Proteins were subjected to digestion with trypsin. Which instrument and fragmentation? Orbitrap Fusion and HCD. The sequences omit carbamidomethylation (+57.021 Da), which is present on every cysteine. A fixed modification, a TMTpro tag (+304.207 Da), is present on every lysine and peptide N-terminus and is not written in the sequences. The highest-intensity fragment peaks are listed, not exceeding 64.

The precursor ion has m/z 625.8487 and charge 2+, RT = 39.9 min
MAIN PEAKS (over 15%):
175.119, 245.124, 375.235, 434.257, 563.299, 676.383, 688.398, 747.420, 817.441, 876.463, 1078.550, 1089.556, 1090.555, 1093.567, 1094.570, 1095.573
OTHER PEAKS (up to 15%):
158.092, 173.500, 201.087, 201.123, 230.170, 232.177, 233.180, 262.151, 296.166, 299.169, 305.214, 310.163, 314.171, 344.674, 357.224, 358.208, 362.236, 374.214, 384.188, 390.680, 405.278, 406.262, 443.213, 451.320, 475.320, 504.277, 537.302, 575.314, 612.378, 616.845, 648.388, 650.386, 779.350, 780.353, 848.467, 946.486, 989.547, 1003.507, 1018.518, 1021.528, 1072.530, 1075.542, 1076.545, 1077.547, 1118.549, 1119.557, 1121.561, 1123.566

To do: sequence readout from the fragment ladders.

Precursor m/z = 625.8487, charge = 2+, neutral mass = 1249.683 Da.

Series: y; read from: C-terminus; start: water plus a proton (19.018):
y1 175.119: +156.101 = R
y2 262.151: +87.032 = S
y3 375.235: +113.084 = L/I
y4 504.277: +129.042 = E
y5 575.314: +71.037 = A
y6 688.398: +113.084 = L/I
y7 817.441: +129.043 = E
Remaining mass between the last y ion and MH+: 433.25 = E with the terminal +304.21

b fragments, read from the N-terminus, starting with one proton (1.007):
b1 434.257: +433.250 = E with the terminal +304.21
b2 563.299: +129.042 = E
b3 676.383: +113.084 = L/I
b4 747.420: +71.037 = A
b5 876.463: +129.043 = E
b6 989.547: +113.084 = L/I
(MH+ - H2O) less the final b ion: 243.13 = possibly R + S

Peptide: EELAELSR | calculated mass: 1249.684 Da. Note that the steps do not separate L from I.

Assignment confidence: 99%
Peak labels:
- 158.092: y1-NH3
- 175.119: y1
- 201.087: int(AE)
- 201.123: int(LS)
- 245.124: y2-NH3
- 262.151: y2
- 305.214: whole tag
- 314.171: int(ELA)
- 357.224: y3-H2O
- 358.208: y3-NH3
- 375.235: y3
- 406.262: a1
- 434.257: b1
- 443.213: int(ELAE)
- 504.277: y4
- 563.299: b2
- 575.314: y5
- 616.845: precursor-H2O++
- 648.388: a3
- 676.383: b3
- 688.398: y6
- 747.420: b4
- 817.441: y7
- 848.467: a5
- 876.463: b5
- 989.547: b6